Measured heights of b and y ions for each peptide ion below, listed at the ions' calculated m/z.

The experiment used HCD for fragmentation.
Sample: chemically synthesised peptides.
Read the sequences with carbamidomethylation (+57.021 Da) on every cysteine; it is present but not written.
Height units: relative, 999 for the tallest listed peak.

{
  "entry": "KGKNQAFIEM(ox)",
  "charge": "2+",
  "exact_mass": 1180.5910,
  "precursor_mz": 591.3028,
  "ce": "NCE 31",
  "msms": [[166.053, 999, "y1"], [186.124, 30, "b2"], [295.096, 529, "y2"], [314.219, 80, "b3"], [387.716, 90, "b7++"], [408.180, 170, "y3"], [428.262, 30, "b4"], [444.259, 120, "b8++"], [508.780, 210, "b9++"], [555.248, 80, "y4"], [556.320, 70, "b5"], [626.285, 20, "y5"], [627.357, 180, "b6"], [774.426, 390, "b7"], [887.510, 709, "b8"], [1016.552, 420, "b9"], [1053.503, 50, "y9"]]
}

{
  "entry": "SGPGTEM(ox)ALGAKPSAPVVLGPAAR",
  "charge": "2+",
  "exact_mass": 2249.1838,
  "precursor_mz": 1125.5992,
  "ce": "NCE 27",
  "msms": [[175.119, 50, "y1"], [246.156, 10, "y2"], [414.246, 40, "y4"], [471.267, 130, "y5"], [529.225, 30, "b6"], [584.352, 90, "y6"], [676.261, 30, "b7"], [683.420, 50, "y7"], [747.298, 70, "b8"], [752.454, 10, "y16++"], [787.972, 10, "y17++"], [860.382, 140, "b9"], [861.490, 60, "y18++"], [879.541, 160, "y9"], [917.403, 40, "b10"], [926.011, 30, "y19++"], [950.578, 30, "y10"], [976.535, 20, "y20++"], [988.440, 130, "b11"], [1037.610, 10, "y11"], [1053.572, 200, "y22++"], [1082.083, 10, "y23++"], [1134.663, 999, "y12"], [1262.758, 200, "y13"], [1333.795, 70, "y14"], [1371.657, 60, "b15"], [1390.817, 260, "y15"], [1503.901, 70, "y16"], [1567.778, 10, "b17"], [1574.938, 30, "y17"], [1666.847, 20, "b18"], [1779.931, 40, "b19"]]
}

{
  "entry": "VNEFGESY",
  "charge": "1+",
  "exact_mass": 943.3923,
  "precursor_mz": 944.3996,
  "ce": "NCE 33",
  "msms": [[182.081, 120, "y1"], [214.119, 749, "b2"], [269.113, 270, "y2"], [343.161, 999, "b3"], [398.156, 20, "y3"], [455.177, 30, "y4"], [490.230, 60, "b4"], [547.251, 70, "b5"], [602.246, 80, "y5"], [676.294, 60, "b6"], [763.326, 20, "b7"], [845.331, 10, "y7"]]
}

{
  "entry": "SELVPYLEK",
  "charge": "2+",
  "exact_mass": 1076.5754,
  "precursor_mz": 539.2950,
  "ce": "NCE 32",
  "msms": [[147.113, 20, "y1"], [217.082, 719, "b2"], [276.155, 50, "y2"], [325.181, 60, "y5++"], [330.166, 430, "b3"], [389.239, 120, "y3"], [429.234, 20, "b4"], [552.303, 50, "y4"], [649.356, 999, "y5"], [748.424, 230, "y6"], [861.508, 260, "y7"]]
}

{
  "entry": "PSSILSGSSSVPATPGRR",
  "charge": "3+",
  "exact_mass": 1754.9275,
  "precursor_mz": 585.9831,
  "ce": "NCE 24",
  "msms": [[185.092, 20, "b2"], [272.124, 10, "b3"], [385.208, 20, "b4"], [498.292, 20, "b5"], [557.802, 10, "y11++"], [585.324, 170, "b6"], [586.313, 999, "y12++"], [629.829, 130, "y13++"], [686.371, 120, "y14++"], [742.913, 30, "y15++"], [786.429, 80, "y16++"], [829.945, 60, "y17++"]]
}

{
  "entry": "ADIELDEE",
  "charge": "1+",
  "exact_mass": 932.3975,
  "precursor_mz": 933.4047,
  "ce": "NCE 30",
  "msms": [[148.060, 60, "y1"], [187.071, 140, "b2"], [277.103, 90, "y2"], [300.155, 689, "b3"], [392.130, 110, "y3"], [429.198, 999, "b4"], [505.214, 130, "y4"], [542.282, 150, "b5"], [634.257, 40, "y5"], [657.309, 230, "b6"], [786.352, 60, "b7"]]
}

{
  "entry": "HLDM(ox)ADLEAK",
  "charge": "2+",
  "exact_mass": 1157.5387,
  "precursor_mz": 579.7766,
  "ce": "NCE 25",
  "msms": [[147.113, 280, "y1"], [218.150, 799, "y2"], [251.150, 999, "b2"], [347.193, 80, "y3"], [350.142, 40, "b6++"], [366.177, 120, "b3"], [406.684, 50, "b7++"], [460.277, 360, "y4"], [471.205, 50, "b8++"], [511.247, 60, "y9++"], [513.213, 40, "b4"], [575.304, 40, "y5"], [584.250, 40, "b5"], [646.341, 50, "y6"], [699.277, 380, "b6"], [793.376, 110, "y7"], [812.361, 130, "b7"], [908.403, 759, "y8"], [941.403, 539, "b8"], [1012.440, 210, "b9"], [1021.487, 290, "y9"]]
}

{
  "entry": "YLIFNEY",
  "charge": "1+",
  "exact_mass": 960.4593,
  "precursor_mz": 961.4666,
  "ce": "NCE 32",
  "msms": [[182.081, 20, "y1"], [277.155, 999, "b2"], [311.124, 60, "y2"], [390.239, 260, "b3"], [425.167, 90, "y3"], [537.307, 30, "b4"], [572.235, 40, "y4"], [685.319, 10, "y5"], [780.393, 40, "b6"]]
}

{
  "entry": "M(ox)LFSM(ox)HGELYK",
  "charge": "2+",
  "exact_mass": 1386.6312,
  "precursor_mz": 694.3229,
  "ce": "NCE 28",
  "msms": [[147.113, 450, "y1"], [261.127, 769, "b2"], [310.176, 460, "y2"], [373.695, 30, "y6++"], [408.195, 480, "b3"], [423.260, 240, "y3"], [483.196, 70, "b8++"], [490.729, 90, "y8++"], [495.227, 30, "b4"], [539.738, 80, "b9++"], [552.303, 90, "y4"], [564.263, 490, "y9++"], [609.324, 400, "y5"], [620.805, 180, "y10++"], [642.263, 40, "b5"], [746.383, 430, "y6"], [779.321, 90, "b6"], [836.343, 50, "b7"], [893.419, 220, "y7"], [965.386, 260, "b8"], [980.451, 779, "y8"], [1078.470, 270, "b9"], [1127.519, 999, "y9"], [1240.603, 110, "y10"], [1241.533, 200, "b10"]]
}

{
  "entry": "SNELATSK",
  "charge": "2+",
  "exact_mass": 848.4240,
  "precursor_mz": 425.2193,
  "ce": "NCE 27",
  "msms": [[147.113, 130, "y1"], [202.082, 549, "b2"], [234.145, 270, "y2"], [331.125, 220, "b3"], [335.193, 350, "y3"], [381.703, 40, "y7++"], [406.230, 999, "y4"], [444.209, 10, "b4"], [519.314, 539, "y5"], [648.356, 879, "y6"], [762.399, 90, "y7"]]
}

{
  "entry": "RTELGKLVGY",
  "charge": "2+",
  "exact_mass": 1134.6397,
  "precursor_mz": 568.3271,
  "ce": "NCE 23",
  "msms": [[182.081, 270, "y1"], [239.103, 589, "y2"], [338.171, 310, "y3"], [343.203, 30, "b6++"], [387.199, 70, "b3"], [399.745, 130, "b7++"], [449.279, 999, "b8++"], [451.255, 70, "y4"], [477.790, 240, "b9++"], [500.283, 90, "b4"], [557.304, 60, "b5"], [636.372, 20, "y6"], [685.399, 270, "b6"], [749.456, 30, "y7"], [798.483, 260, "b7"], [878.498, 20, "y8"], [897.552, 100, "b8"], [954.573, 20, "b9"], [979.546, 20, "y9"]]
}